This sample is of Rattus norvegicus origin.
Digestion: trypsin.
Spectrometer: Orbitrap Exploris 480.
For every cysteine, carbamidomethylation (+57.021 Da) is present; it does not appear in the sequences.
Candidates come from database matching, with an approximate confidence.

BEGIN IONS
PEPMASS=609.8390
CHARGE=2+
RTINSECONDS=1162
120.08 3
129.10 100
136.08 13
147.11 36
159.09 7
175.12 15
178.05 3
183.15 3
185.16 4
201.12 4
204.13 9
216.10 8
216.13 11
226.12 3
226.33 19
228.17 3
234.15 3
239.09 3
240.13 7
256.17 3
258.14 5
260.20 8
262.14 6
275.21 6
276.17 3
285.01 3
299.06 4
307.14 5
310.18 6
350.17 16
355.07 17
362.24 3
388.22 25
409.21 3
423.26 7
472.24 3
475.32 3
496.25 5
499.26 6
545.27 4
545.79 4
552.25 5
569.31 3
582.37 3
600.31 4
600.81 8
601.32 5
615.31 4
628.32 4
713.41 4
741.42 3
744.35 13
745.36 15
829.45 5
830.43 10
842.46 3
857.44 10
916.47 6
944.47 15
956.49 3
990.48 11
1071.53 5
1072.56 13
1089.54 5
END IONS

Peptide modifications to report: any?
Nope.

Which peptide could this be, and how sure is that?
RTVEEELSKK [99%]

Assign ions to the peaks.
147.11 (y1), 275.21 (y2), 362.24 (y3), 475.32 (y4), 615.31 (b5), 744.35 (b6), 857.44 (b7), 944.47 (b8), 1072.56 (b9), 129.10 (y1-H2O), 829.45 (a7), 916.47 (a8), 601.32 (precursor-NH3++)

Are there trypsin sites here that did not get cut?
It contains 2, located after R1 and K9.

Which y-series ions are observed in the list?
y1, y2, y3 and y4.